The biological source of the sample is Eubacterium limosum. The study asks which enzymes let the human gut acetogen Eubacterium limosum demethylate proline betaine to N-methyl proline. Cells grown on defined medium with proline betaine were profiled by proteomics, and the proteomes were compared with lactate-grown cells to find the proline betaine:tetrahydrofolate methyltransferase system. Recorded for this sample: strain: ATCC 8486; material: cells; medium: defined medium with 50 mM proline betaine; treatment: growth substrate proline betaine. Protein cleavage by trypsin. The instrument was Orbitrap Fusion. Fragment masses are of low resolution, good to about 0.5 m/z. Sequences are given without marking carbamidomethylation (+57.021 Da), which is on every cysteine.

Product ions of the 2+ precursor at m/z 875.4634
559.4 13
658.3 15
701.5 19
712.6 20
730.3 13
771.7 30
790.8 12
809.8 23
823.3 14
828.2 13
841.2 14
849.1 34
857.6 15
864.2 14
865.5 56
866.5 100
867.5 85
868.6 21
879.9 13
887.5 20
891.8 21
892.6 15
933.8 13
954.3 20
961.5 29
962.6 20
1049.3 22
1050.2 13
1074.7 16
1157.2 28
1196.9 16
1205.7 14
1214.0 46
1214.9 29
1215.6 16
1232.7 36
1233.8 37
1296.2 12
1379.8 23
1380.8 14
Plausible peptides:
* GELAFGTIDTWLLWK | 90%
Formula: C85H124N18O22 | Theoretical neutral mass: 1748.9138 Da | Mass error: -0.9 ppm | Share of listed intensity explained: 29% | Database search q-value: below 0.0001 | Organism: Eubacterium limosum | Measured neutral mass: 1748.912 Da
Interpreted peaks: 866.5 [p-H2O++], 1232.7 [y10], 961.5 [y7], 1379.8 [y11], 962.6 [y7 isotope], 1074.7 [y8], 1215.6 [y10-NH3], 658.3 [b7-H2O], 1380.8 [y11 isotope], 559.4 [y4]